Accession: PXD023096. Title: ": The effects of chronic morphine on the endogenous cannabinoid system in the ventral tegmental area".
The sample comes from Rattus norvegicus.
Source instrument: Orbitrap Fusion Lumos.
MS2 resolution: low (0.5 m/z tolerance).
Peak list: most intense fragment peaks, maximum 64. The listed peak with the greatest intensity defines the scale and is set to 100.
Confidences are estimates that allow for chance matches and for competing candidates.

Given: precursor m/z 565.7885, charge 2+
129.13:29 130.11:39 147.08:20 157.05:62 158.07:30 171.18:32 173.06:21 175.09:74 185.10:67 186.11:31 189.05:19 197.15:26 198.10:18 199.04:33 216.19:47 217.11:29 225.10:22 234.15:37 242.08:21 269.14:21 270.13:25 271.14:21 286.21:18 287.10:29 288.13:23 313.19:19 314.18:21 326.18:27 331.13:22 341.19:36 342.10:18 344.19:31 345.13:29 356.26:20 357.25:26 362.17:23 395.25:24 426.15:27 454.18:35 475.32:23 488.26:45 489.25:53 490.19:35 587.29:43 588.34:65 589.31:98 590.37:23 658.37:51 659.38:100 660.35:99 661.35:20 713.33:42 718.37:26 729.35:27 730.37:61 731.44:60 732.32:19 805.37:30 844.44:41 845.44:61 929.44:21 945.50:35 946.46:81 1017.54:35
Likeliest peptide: (-nh3)-QLTSENLQSK (confidence 0.99)
Mods: ammonia loss on the N-terminus | Molecular formula: C47H79N13O19 | Bonds covered: 8 of 9 | Source protein: Electron transfer flavoprotein-ubiquinone oxidoreductase, mitochondrial (Etfdh, Q6UPE1) | Protein's organism: Rattus norvegicus | Measured neutral mass: 1129.562 Da
Labelled peaks: 129.13 is y1-18, 147.08 is y1, 197.15 is a2, 225.10 is b2, 234.15 is y2, 326.18 is b3, 362.17 is y3, 395.25 is b4-18, 475.32 is y4, 589.31 is y5, 590.37 is y5+i, 718.37 is y6, 805.37 is y7